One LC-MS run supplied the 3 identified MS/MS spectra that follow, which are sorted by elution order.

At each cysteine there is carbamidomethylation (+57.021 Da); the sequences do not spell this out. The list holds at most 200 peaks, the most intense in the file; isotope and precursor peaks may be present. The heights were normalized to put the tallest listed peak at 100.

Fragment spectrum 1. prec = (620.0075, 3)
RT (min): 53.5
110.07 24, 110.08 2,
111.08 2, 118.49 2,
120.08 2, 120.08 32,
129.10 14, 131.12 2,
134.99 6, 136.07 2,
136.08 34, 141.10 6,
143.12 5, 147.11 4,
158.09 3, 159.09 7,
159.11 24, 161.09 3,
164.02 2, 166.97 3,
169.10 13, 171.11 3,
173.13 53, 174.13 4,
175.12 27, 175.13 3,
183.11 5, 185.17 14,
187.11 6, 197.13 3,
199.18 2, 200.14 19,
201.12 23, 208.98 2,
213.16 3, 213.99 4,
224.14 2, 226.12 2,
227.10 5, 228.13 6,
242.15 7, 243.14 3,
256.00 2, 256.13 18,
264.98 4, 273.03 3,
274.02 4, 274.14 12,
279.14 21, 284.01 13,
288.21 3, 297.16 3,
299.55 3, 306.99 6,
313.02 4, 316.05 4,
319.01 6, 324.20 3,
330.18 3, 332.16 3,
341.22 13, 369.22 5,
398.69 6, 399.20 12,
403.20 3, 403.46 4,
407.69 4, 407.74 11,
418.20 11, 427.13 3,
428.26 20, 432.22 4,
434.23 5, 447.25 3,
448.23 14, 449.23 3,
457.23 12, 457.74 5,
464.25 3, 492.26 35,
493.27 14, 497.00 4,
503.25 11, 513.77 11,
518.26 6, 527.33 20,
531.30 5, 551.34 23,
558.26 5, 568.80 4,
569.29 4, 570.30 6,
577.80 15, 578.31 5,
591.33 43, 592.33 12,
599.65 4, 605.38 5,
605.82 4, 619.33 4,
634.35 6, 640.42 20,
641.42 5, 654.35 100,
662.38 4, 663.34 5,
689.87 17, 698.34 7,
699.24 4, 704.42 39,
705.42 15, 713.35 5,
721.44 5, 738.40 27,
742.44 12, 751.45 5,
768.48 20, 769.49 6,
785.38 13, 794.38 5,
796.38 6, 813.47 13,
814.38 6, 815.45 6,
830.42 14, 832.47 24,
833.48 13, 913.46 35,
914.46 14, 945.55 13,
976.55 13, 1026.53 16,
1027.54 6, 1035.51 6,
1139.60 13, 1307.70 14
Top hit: KHDGQFTVIQLVGM[Oxidation]LR
Estimated confidence: confident
Other candidates: nothing close
Mass error: +4.1 ppm
Bonds covered: 9 of 15
Species: Homo sapiens
Explained peaks:
m/z 175.12: y1
m/z 288.21: y2
m/z 492.26: y4
m/z 591.33: y5
m/z 704.42: y6
m/z 832.47: y7
m/z 945.55: y8
m/z 713.35: b6
m/z 814.38: b7
m/z 407.69: b7++
m/z 913.46: b8
m/z 457.23: b8++
m/z 1026.53: b9
m/z 513.77: b9++
m/z 577.80: b10++
m/z 634.35: b11++
m/z 158.09: y1-NH3
m/z 428.26: y4-CH4SO
m/z 527.33: y5-CH4SO
m/z 640.42: y6-CH4SO
m/z 768.48: y7-CH4SO
m/z 815.45: y7-NH3
m/z 796.38: b7-H2O
m/z 398.69: b7-H2O++
m/z 448.23: b8-H2O++
m/z 568.80: b10-H2O++
m/z 569.29: b10-NH3++
m/z 341.22: VIQ internal
m/z 110.07: H immonium
m/z 120.08: F immonium
m/z 111.08: H immonium isotope
m/z 457.74: b8++ isotope
m/z 493.27: y4 isotope
m/z 578.31: b10++ isotope
m/z 592.33: y5 isotope
m/z 641.42: y6-CH4SO isotope
m/z 705.42: y6 isotope
m/z 769.49: y7-CH4SO isotope
m/z 833.48: y7 isotope
m/z 914.46: b8 isotope
m/z 1027.54: b9 isotope

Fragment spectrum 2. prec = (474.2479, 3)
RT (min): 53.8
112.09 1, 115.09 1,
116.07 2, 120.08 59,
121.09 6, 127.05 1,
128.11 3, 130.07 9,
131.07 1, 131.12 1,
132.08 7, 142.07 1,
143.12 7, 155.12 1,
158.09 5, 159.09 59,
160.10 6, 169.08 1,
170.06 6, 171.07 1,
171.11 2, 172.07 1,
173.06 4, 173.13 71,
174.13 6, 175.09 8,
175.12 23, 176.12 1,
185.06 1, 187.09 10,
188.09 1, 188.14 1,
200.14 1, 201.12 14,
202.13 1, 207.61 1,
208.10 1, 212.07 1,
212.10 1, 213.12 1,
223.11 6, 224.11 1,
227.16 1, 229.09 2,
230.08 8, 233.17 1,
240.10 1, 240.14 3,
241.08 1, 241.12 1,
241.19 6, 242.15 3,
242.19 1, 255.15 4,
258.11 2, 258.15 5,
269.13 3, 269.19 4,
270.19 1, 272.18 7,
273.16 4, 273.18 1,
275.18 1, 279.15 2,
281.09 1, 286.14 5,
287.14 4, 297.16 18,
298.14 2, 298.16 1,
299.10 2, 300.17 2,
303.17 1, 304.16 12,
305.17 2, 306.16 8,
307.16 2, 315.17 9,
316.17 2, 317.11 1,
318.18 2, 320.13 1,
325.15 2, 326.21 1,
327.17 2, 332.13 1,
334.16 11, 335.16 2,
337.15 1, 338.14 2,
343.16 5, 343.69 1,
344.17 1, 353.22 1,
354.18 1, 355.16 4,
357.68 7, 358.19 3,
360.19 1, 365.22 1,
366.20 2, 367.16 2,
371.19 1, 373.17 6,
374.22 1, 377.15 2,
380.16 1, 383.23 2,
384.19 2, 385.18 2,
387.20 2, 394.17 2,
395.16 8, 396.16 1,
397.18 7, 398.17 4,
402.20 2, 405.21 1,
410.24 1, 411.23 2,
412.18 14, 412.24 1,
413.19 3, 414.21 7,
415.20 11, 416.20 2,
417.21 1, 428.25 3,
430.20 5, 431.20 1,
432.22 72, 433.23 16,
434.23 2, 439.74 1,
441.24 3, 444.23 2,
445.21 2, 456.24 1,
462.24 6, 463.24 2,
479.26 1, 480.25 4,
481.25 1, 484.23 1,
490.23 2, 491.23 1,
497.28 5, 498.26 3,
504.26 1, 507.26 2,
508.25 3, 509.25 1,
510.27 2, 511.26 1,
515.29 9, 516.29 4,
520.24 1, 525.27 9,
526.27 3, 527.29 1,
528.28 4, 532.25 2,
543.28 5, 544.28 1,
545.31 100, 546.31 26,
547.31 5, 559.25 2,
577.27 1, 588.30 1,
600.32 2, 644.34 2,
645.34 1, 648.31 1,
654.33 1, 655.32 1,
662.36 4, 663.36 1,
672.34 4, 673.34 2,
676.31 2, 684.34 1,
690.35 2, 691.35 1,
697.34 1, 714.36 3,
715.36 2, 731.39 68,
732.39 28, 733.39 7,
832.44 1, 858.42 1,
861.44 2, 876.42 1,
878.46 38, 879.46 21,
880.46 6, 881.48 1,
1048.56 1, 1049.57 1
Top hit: SLGDGIFWIQER
Estimated confidence: confident
Other candidates: nothing close
Mass error: +5.1 ppm
Bonds covered: 10 of 11
Species: Homo sapiens
Explained peaks:
m/z 175.12: y1
m/z 304.16: y2
m/z 432.22: y3
m/z 545.31: y4
m/z 273.16: y4++
m/z 731.39: y5
m/z 366.20: y5++
m/z 878.46: y6
m/z 439.74: y6++
m/z 1048.56: y8
m/z 201.12: b2
m/z 258.15: b3
m/z 373.17: b4
m/z 430.20: b5
m/z 543.28: b6
m/z 690.35: b7
m/z 876.42: b8
m/z 158.09: y1-NH3
m/z 287.14: y2-NH3
m/z 414.21: y3-H2O
m/z 415.20: y3-NH3
m/z 207.61: y3-H2O++
m/z 208.10: y3-NH3++
m/z 527.29: y4-H2O
m/z 528.28: y4-NH3
m/z 714.36: y5-NH3
m/z 357.68: y5-NH3++
m/z 861.44: y6-NH3
m/z 240.14: b3-H2O
m/z 355.16: b4-H2O
m/z 412.18: b5-H2O
m/z 525.27: b6-H2O
m/z 672.34: b7-H2O
m/z 858.42: b8-H2O
m/z 173.13: a2
m/z 402.20: a5
m/z 515.29: a6
m/z 662.36: a7
m/z 143.12: LG-CO internal
m/z 171.11: LG internal
m/z 173.06: GD internal
m/z 230.08: GDG internal
m/z 240.10: QE-H2O internal
m/z 242.15: IQ internal
m/z 258.11: QE internal
m/z 272.18: WI-CO internal
m/z 286.14: LGD internal
m/z 300.17: WI internal
m/z 306.16: FW-CO internal
m/z 318.18: GIF internal
m/z 334.16: FW internal
m/z 343.16: LGDG internal
m/z 371.19: IQE internal
m/z 504.26: GIFW internal
m/z 112.09: R-NH3 immonium
m/z 120.08: F immonium
m/z 159.09: W immonium
m/z 121.09: F immonium isotope
m/z 160.10: W immonium isotope
m/z 174.13: a2 isotope
m/z 176.12: y1 isotope
m/z 202.13: b2 isotope
m/z 273.18: WI-CO internal isotope
m/z 305.17: y2 isotope
m/z 307.16: FW-CO internal isotope
m/z 335.16: FW internal isotope
m/z 344.17: LGDG internal isotope
m/z 358.19: y5-NH3++ isotope
m/z 413.19: b5-H2O isotope
m/z 416.20: y3-NH3 isotope
m/z 431.20: b5 isotope
m/z 433.23: y3 isotope
m/z 434.23: y3 2nd isotope
m/z 516.29: a6 isotope
m/z 526.27: b6-H2O isotope
m/z 544.28: b6 isotope
m/z 546.31: y4 isotope
m/z 547.31: y4 2nd isotope
m/z 663.36: a7 isotope
m/z 673.34: b7-H2O isotope
m/z 691.35: b7 isotope
m/z 715.36: y5-NH3 isotope
m/z 732.39: y5 isotope
m/z 733.39: y5 2nd isotope
m/z 879.46: y6 isotope
m/z 880.46: y6 2nd isotope
m/z 1049.57: y8 isotope

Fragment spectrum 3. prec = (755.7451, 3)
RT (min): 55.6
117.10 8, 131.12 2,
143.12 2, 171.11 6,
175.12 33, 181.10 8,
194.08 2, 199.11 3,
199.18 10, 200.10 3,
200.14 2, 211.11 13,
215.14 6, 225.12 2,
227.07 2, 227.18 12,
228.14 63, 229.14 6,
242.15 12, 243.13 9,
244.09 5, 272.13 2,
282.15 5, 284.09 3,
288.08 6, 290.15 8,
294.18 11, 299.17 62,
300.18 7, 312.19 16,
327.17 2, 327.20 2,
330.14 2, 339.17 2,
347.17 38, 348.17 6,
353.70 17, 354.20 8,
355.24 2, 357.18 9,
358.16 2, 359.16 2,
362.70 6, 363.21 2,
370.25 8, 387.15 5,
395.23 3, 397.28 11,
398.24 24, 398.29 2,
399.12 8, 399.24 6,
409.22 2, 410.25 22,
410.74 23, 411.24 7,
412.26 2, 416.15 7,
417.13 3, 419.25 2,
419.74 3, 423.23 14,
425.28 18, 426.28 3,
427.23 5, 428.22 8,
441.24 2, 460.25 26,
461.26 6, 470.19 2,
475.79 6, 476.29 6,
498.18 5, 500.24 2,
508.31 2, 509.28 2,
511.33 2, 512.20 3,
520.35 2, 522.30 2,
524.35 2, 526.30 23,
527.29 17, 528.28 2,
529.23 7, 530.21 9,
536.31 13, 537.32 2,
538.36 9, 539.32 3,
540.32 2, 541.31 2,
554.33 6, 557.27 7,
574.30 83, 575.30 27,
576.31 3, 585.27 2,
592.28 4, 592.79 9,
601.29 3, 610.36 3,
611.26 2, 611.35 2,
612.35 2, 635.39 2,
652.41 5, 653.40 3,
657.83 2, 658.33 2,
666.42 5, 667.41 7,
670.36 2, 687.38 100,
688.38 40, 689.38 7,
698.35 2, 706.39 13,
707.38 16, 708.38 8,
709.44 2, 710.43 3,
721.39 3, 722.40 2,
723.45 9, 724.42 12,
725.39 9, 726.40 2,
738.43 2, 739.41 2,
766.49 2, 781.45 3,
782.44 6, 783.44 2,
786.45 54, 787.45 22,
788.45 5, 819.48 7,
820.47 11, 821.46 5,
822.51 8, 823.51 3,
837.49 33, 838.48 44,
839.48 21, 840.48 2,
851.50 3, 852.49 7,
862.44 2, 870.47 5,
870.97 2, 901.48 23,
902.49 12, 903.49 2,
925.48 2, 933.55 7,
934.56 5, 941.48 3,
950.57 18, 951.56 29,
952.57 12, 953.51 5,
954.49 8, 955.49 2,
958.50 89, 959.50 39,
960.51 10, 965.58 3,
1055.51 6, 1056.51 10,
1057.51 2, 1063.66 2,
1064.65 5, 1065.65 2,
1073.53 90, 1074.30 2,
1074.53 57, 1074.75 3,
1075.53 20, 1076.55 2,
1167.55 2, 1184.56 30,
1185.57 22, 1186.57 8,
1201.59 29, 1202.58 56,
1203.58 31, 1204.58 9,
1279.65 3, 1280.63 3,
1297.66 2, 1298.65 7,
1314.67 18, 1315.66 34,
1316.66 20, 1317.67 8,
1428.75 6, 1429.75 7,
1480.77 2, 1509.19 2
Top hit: VQAVQPTLILQ[Deamidated]DGDVINLGDR
Estimated confidence: probable
Other candidates: nothing close
Mass error: +5.4 ppm
Bonds covered: 17 of 20
Species: Homo sapiens
Explained peaks:
m/z 175.12: y1
m/z 290.15: y2
m/z 347.17: y3
m/z 460.25: y4
m/z 574.30: y5
m/z 687.38: y6
m/z 786.45: y7
m/z 901.48: y8
m/z 958.50: y9
m/z 1073.53: y10
m/z 1202.58: y11
m/z 1315.66: y12
m/z 1428.75: y13
m/z 870.47: y16++
m/z 228.14: b2
m/z 299.17: b3
m/z 398.24: b4
m/z 526.30: b5
m/z 837.49: b8
m/z 950.57: b9
m/z 1063.66: b10
m/z 330.14: y3-NH3
m/z 557.27: y5-NH3
m/z 670.36: y6-NH3
m/z 941.48: y9-NH3
m/z 1055.51: y10-H2O
m/z 1056.51: y10-NH3
m/z 1184.56: y11-H2O
m/z 925.48: y17-H2O++
m/z 211.11: b2-NH3
m/z 282.15: b3-NH3
m/z 509.28: b5-NH3
m/z 706.39: b7-H2O
m/z 707.38: b7-NH3
m/z 819.48: b8-H2O
m/z 820.47: b8-NH3
m/z 933.55: b9-NH3
m/z 200.14: a2
m/z 370.25: a4
m/z 143.12: AV-CO internal
m/z 171.11: AV internal
m/z 181.10: PT-H2O internal
m/z 199.11: PT internal
m/z 199.18: LI-CO internal
m/z 200.10: QA internal
m/z 215.14: TL internal
m/z 227.18: LI internal
m/z 243.13: LQ[Deamidated] internal
m/z 272.13: GDV internal
m/z 288.08: DGD internal
m/z 294.18: PTL-H2O internal
m/z 312.19: PTL internal
m/z 327.17: QPT internal
m/z 327.20: VIN internal
m/z 358.16: LQ[Deamidated]D internal
m/z 387.15: DGDV internal
m/z 417.13: Q[Deamidated]DGD internal
m/z 425.28: PTLI internal
m/z 427.23: QAVQ internal
m/z 538.36: PTLIL internal
m/z 667.41: PTLILQ[Deamidated] internal
m/z 229.14: b2 isotope
m/z 300.18: b3 isotope
m/z 348.17: y3 isotope
m/z 399.24: b4 isotope
m/z 426.28: PTLI internal isotope
m/z 461.26: y4 isotope
m/z 575.30: y5 isotope
m/z 576.31: y5 2nd isotope
m/z 688.38: y6 isotope
m/z 689.38: y6 2nd isotope
m/z 708.38: b7-NH3 isotope
m/z 787.45: y7 isotope
m/z 788.45: y7 2nd isotope
m/z 821.46: b8-NH3 isotope
m/z 902.49: y8 isotope
m/z 903.49: y8 2nd isotope
m/z 934.56: b9-NH3 isotope
m/z 959.50: y9 isotope
m/z 960.51: y9 2nd isotope
m/z 1057.51: y10-NH3 isotope
m/z 1074.53: y10 isotope
m/z 1075.53: y10 2nd isotope
m/z 1185.57: y11-H2O isotope
m/z 1186.57: y11-H2O 2nd isotope
m/z 1203.58: y11 isotope
m/z 1204.58: y11 2nd isotope
m/z 1316.66: y12 isotope
m/z 1429.75: y13 isotope

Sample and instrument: This sample is of Homo sapiens origin. Proteins were proteolysed with trypsin. MS/MS fragmentation: HCD.